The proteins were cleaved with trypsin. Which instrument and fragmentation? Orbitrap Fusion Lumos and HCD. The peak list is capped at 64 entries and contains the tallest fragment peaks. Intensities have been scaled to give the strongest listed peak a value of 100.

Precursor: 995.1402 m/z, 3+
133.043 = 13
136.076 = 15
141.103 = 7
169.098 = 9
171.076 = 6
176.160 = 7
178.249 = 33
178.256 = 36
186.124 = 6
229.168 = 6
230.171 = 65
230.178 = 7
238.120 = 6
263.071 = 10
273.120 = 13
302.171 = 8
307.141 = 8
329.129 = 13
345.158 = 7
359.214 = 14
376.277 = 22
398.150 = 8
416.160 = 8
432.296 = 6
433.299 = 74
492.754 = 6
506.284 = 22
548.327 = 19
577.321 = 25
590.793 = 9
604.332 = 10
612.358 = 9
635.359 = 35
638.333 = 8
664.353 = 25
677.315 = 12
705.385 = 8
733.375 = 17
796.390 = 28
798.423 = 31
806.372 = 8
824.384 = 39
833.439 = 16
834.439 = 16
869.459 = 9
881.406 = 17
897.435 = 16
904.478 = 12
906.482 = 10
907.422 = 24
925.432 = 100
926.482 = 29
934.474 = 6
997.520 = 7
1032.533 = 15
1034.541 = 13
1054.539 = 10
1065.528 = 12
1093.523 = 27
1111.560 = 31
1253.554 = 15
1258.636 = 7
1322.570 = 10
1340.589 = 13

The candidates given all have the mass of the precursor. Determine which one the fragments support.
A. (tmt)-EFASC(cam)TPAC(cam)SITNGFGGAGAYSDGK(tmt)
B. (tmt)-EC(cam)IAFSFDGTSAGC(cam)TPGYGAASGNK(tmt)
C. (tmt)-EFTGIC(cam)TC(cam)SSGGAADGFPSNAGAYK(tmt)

The answer is A. A count of matched b and y ions gives 20 for A, 2 for B and 4 for C.

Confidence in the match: firm, 99%
Peak labels:
m/z 925.43: b6
m/z 433.30: y2
m/z 230.17: intact tag
m/z 824.38: b5
m/z 635.36: y4
m/z 798.42: y5
m/z 1111.56: y10
m/z 926.48: y7
m/z 796.39: a5
m/z 1093.52: b8
m/z 664.35: b4
m/z 577.32: b3
m/z 907.42: b6-H2O
m/z 506.28: b2
m/z 376.28: y1
m/z 548.33: y3
m/z 897.44: a6
m/z 136.08: imm Y
m/z 1253.55: b9
m/z 359.21: b1
m/z 133.04: imm C(cam)
m/z 1340.59: b10
m/z 329.13: internal-PAC(cam)
m/z 273.12: internal-TNG
m/z 1065.53: a8
m/z 1054.54: y9
m/z 1322.57: b10-H2O
m/z 169.10: internal-PA
m/z 869.46: y6
m/z 806.37: b5-H2O
m/z 302.17: internal-SIT
m/z 416.16: internal-PAC(cam)S
m/z 141.10: internal-PA-CO
m/z 997.52: y8
m/z 1258.64: y11